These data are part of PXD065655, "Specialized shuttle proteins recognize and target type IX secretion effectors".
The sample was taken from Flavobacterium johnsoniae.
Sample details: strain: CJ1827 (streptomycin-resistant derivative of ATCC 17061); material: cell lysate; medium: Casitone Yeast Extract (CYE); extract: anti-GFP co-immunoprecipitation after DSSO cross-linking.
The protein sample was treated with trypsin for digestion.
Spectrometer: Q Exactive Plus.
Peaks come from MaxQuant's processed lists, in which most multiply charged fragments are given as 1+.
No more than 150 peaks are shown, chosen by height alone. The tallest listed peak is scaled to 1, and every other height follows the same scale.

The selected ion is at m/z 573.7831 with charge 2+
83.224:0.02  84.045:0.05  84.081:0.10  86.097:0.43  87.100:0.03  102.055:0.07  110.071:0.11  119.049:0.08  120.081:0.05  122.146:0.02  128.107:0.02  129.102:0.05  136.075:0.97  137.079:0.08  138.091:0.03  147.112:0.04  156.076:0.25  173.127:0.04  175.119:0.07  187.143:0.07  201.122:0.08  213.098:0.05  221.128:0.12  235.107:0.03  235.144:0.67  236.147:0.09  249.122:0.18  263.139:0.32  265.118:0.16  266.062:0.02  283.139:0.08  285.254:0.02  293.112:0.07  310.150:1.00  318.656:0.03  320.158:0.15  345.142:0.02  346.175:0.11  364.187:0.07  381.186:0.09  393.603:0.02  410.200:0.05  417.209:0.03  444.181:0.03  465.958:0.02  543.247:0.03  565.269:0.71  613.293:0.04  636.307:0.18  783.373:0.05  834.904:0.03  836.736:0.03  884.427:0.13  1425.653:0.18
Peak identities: y1 at 156.08, y2 at 213.10, y3 at 310.15, y4 at 381.19, y6 at 565.27, y6^2 at 283.14, y7 at 636.31, y7^2 at 318.66, y8 at 783.37, y9 at 884.43, b2 at 263.14, b3 at 364.19, b3-H2O at 346.18, a2 at 235.14, internal-VT-CO at 173.13, internal-VT at 201.12, internal-TF-CO at 221.13, internal-TF at 249.12, internal-TFA at 320.16, internal-PSAPG at 410.20, internal-TFAP at 417.21, Imm-H at 110.07, Imm-F at 120.08, Imm-Y at 136.08, Imm-Y iso1 at 137.08, a2 iso1 at 236.15
Best candidate: YVTFAPSAPGH
Assignment confidence: firm, 99%
Error: +0.9 ppm | Intensity explained: 76% | Bond coverage: 8 of 10 | Neutral mass: 1145.552 Da | Peptide ends: one end was not made by the enzyme | Residues the ladder does not order: Y1-V2, P6-S7